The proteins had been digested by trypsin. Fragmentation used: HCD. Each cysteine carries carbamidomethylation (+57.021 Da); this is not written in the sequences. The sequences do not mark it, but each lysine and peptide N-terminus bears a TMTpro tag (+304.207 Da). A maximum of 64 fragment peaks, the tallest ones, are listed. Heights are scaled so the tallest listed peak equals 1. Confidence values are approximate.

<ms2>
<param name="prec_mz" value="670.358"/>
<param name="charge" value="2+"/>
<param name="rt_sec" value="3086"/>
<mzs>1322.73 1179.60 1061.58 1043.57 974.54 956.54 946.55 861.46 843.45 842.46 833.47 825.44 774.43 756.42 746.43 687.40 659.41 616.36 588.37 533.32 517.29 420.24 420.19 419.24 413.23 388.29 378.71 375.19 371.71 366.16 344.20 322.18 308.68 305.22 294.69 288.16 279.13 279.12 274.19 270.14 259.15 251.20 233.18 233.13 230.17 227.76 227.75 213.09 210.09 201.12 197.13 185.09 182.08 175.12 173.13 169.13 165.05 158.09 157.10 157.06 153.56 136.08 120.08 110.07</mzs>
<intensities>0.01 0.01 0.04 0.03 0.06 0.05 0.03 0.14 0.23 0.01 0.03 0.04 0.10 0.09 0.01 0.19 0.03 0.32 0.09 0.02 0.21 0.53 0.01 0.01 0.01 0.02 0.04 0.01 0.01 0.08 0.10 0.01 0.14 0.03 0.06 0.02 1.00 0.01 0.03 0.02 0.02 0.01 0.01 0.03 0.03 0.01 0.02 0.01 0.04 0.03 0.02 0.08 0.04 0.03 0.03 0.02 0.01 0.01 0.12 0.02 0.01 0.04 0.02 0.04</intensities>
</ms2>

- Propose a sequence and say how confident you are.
  DPVASSLSPY
Estimated probability: 99%
Other contenders: none in contention

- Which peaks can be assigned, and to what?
  m/z 279.13: y2
m/z 420.24: b1
m/z 616.36: b3
m/z 843.45: b6-H2O
m/z 517.29: b2
m/z 687.40: b4
m/z 861.46: b6
m/z 157.10: int SP-CO
m/z 774.43: b5
m/z 756.42: b5-H2O
m/z 588.37: a3
m/z 185.09: int SP
m/z 366.16: y3
m/z 974.54: b7
m/z 956.54: b7-H2O
m/z 1061.58: b8
m/z 182.08: y1
m/z 136.08: immonium Y
m/z 659.41: a4
m/z 201.12: int SL
m/z 305.22: intact tag
m/z 173.13: int SL-CO
m/z 1043.57: b8-H2O
m/z 833.47: a6
m/z 946.55: a7
m/z 288.16: int SSL
m/z 270.14: int SSL-H2O
m/z 197.13: int PV
m/z 169.13: int PV-CO
m/z 746.43: a5
m/z 375.19: int SSLS